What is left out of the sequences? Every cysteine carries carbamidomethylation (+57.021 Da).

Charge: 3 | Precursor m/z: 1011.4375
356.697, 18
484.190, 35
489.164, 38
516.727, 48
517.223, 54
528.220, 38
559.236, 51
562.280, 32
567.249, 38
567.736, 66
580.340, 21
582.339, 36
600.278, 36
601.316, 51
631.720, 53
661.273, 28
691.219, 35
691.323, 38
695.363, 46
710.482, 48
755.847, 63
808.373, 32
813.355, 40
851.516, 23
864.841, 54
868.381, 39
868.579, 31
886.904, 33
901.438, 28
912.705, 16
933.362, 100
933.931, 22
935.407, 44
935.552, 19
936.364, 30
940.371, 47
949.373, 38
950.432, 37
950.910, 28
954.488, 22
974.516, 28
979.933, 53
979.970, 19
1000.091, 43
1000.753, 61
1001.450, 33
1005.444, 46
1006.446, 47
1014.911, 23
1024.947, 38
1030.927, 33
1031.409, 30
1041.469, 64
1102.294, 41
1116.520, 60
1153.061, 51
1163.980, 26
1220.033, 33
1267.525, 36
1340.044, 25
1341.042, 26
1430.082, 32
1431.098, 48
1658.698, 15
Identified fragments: y7++ = 516.727 | y4 = 562.280 | y8++ = 567.249 | b5-NH3 = 580.340 | b6-NH3 = 695.363 | y6 = 933.362 | y15-H2O++ = 940.371 | y15++ = 949.373 | b8-H2O = 954.488 | prec-H2O+++ = 1005.444 | y16++ = 1030.927
First choice: QLIIEDPYYGNDSDFETVY(ph)QQCVR, probability 90%
Modified residues: phosphorylation on Y19
Precursor mass error: -1.3 ppm
Intensity explained: 19%
Backbone bonds with an ion: 6 of 23
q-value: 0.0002
Organism: Homo sapiens
Precursor neutral mass: 3031.291 Da
Order taken from the database: Q1-Y8, G10-E16, Y19-Q20, Q21-R24

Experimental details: This one is from Homo sapiens. Experimental condition: strain: HEK293T; material: cell lysate; extract: TiO2 phosphopeptide enrichment. The proteins underwent trypsin digestion.